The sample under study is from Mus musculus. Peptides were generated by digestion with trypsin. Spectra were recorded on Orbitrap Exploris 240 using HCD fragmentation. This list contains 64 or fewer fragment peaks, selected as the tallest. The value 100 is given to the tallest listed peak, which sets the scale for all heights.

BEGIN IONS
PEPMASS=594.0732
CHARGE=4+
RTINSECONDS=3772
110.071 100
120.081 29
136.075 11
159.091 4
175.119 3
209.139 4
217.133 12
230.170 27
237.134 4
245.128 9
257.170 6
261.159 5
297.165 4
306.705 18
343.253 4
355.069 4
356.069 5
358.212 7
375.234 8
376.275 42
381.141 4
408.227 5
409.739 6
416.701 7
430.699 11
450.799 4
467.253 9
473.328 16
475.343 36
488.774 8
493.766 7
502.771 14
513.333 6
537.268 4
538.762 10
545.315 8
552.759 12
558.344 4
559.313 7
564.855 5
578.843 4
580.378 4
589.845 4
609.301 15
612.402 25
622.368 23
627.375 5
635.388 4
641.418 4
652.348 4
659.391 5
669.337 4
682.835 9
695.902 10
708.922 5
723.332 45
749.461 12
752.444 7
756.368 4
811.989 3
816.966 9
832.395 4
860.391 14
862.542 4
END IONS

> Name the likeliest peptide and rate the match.
[TMT6plex]-FC[Carbamidomethyl]ADHPFLFFIHHVK[TMT6plex]
Assignment confidence: secure

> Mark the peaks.
110.07 = imm(H), 120.08 = imm(F), 209.14 = int(HV-CO), 217.13 = int(PF-CO), 230.17 = tag ion, 237.13 = int(HV), 245.13 = int(PF), 261.16 = int(FL), 306.71 = y3++, 358.21 = int(PFL), 375.23 = y4++, 376.28 = y1+, 408.23 = int(FLF), 430.70 = b5++, 475.34 = y2+, 537.27 = b2+, 552.76 = b7++, 578.84 = y7++, 609.30 = b8++, 612.40 = y3+, 635.39 = y8++, 652.35 = int(PFLFF), 682.84 = b9++, 708.92 = y9++, 723.33 = b4+, 749.46 = y4+, 756.37 = b10++, 832.40 = a5+, 860.39 = b5+, 862.54 = y5+

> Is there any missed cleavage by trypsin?
None.

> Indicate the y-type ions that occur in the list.
y1, y2, y3, y4, y5, y7, y8 and y9.

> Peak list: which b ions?
b2, b4, b5, b7, b8, b9 and b10.

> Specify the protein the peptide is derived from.
Serpin B6 (Serpinb6, Q60854), residues 351 to 365; the same sequence is also encoded elsewhere (other genes: 1).